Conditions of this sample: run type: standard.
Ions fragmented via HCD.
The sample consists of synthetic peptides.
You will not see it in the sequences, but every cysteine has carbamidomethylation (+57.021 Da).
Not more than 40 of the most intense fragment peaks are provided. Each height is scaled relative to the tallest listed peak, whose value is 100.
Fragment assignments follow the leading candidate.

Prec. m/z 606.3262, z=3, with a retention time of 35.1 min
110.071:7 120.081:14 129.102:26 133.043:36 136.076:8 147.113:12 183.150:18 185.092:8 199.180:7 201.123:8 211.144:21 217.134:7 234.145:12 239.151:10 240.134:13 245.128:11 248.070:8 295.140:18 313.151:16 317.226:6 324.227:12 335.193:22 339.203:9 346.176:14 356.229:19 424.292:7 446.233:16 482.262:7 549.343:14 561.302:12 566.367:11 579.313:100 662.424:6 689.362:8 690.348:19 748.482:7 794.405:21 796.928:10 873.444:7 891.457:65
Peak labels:
147.113  y1 +K
234.145  y2 +S
335.193  y3 +T
482.262  y4 +F
579.313  y5 +P
794.405  y7 +SQ
891.457  y8 +P
446.233  y8²⁺
356.229  b3 +QKV
566.367  b5 +PL
129.102  y1-H2O
561.302  y5-H2O
689.362  y6-H2O
690.348  y6-NH3
873.444  y8-H2O
239.151  b2-H2O
240.134  b2-NH3
120.081  b2-H2O²⁺
339.203  b3-NH3
549.343  b5-NH3
662.424  b6-NH3
183.150  int(PL-CO)
185.092  int(PS)
201.123  int(LS)
211.144  int(PL)
217.134  int(PF-CO)
245.128  int(PF)
248.070  int(SC)
295.140  int(PSQ-H2O)
313.151  int(PSQ)
324.227  int(PLL)
346.176  int(PFT)
133.043  C(cam) immonium
Top hit: QKVPLLSCPSQPFTSK
Conf.: 99%
Mods: only the fixed ones
Error: +0.8 ppm
Explained intensity: 92%
Bonds covered: 9 of 15
Precursor neutral mass: 1815.957 Da